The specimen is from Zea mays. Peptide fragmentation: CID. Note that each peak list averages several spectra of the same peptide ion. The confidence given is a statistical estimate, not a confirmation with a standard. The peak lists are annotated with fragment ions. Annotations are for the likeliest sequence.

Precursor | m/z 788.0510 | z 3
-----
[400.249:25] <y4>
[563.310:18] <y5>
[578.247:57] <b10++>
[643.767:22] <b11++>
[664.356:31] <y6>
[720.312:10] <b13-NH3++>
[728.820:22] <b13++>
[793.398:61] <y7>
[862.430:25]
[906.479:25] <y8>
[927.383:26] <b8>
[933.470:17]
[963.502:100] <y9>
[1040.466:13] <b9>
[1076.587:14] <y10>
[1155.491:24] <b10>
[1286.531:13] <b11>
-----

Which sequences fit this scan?
NIGHFDNEIDMLGLETYPGVK, 99%

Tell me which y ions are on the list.
y4, y5, y6, y7, y8, y9 and y10.